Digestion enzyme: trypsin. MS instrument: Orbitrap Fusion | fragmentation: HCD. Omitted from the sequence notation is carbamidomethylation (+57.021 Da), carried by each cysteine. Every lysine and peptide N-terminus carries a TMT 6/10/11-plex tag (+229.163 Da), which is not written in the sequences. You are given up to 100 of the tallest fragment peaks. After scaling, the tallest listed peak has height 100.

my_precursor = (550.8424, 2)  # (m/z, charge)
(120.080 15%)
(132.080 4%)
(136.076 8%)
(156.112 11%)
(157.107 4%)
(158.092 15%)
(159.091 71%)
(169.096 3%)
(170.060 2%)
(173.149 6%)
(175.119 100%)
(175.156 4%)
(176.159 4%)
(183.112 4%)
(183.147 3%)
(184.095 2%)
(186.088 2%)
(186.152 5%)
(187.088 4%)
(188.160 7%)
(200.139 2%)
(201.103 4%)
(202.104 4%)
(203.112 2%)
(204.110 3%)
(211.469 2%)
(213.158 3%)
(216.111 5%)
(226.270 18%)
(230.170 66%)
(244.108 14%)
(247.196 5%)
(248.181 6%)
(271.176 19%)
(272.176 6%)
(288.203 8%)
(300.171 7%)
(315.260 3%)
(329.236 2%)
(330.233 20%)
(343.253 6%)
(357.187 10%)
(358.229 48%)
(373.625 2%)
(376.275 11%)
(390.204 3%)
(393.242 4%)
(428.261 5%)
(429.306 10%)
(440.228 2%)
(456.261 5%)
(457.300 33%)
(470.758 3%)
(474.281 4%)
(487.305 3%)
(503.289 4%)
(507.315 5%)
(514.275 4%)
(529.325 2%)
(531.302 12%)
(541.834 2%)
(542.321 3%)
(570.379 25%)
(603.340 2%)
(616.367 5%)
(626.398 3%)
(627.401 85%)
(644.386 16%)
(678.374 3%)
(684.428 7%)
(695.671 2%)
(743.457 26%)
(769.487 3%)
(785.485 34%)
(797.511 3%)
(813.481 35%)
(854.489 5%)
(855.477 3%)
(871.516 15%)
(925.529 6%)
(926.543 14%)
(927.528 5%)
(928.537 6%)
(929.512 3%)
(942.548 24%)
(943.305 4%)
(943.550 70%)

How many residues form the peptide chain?
Its length is 7 residues.

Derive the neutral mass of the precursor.
Neutral mass: 1099.670 Da; formula: (m/z − 1.00728) × 2.

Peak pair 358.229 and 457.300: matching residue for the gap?
That is a gap of 99.071, so it matches valine (V) (residue mass 99.068).

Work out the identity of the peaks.
157.107 y1-H2O+, 158.092 y1-NH3+, 159.091 imm W, 175.119 y1+, 213.158 internal VL, 216.111 internal GW-CO, 230.170 tag ion, 244.108 internal GW, 271.176 y2-NH3+, 272.176 internal WI-CO, 288.203 y2+, 300.171 internal WI, 330.233 a1+, 358.229 b1+, 429.306 a2+, 456.261 internal VLGW, 457.300 b2+, 474.281 y3+, 514.275 y4-NH3+, 531.302 y4+, 541.834 prec-H2O++, 570.379 b3+, 627.401 b4+, 644.386 y5+, 743.457 y6+, 785.485 a5+, 813.481 b5+

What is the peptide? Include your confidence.
QVLGWIR
ID confidence: confident, 99%

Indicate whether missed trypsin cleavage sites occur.
None were missed.

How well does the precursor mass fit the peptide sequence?
Calculated m/z: 550.8425; error: -0.2 ppm.

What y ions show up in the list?
y1, y2, y3, y4, y5 and y6.